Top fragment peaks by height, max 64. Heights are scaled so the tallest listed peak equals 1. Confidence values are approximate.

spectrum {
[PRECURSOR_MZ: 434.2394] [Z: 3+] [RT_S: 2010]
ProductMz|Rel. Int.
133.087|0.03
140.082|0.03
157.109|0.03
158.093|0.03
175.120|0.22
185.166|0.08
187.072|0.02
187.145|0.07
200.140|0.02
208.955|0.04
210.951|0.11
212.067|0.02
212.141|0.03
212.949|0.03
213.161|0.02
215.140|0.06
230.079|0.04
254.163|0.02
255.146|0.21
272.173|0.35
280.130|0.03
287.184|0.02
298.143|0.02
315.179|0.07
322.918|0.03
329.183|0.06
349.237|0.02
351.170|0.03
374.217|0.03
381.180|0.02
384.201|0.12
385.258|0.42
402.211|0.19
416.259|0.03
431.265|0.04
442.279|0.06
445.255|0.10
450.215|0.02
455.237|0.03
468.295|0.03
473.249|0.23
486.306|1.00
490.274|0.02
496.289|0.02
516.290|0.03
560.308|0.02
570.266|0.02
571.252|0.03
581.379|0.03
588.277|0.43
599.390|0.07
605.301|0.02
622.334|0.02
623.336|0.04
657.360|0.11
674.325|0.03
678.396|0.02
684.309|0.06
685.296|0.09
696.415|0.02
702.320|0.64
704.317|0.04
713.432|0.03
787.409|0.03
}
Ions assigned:
mz,ion
175.12,y(1)+ +R
272.17,y(2)+ +P
385.26,y(3)+ +L
486.31,y(4)+ +T
599.39,y(5)+ +L
713.43,y(6)+ +N
315.18,b(3)+ +RSA
158.09,b(3)++
402.21,b(4)+ +S
473.25,b(5)+ +A
588.28,b(6)+ +D
702.32,b(7)+ +N
157.11,y(1)-H2O+
254.16,y(2)-H2O+
255.15,y(2)-NH3+
468.30,y(4)-H2O+
581.38,y(5)-H2O+
384.20,b(4)-H2O+
455.24,b(5)-H2O+
570.27,b(6)-H2O+
571.25,b(6)-NH3+
684.31,b(7)-H2O+
685.30,b(7)-NH3+
450.22,b(9)-NH3++
287.18,a(3)+
374.22,a(4)+
445.26,a(5)+
674.33,a(7)+
187.07,AD internal
187.15,LT-CO internal
215.14,LT internal
230.08,DN internal
329.18,NLT internal
Putative peptide: RSASADNLTLPR (very strong)
PTMs: none | Formula: C53H93N19O19 | Theoretical neutral mass: 1299.6895 Da | Intensity explained: 81% | Backbone bonds with an ion: 9 of 11 | Protein match: Cyclin-Y (CCNY, Q8ND76) | Protein's organism: Homo sapiens | Precursor neutral mass: 1299.696 Da | Order taken from the database: R1-A3

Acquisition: Source species: Homo sapiens. The enzyme used for digestion was trypsin. Fragmentation used: HCD.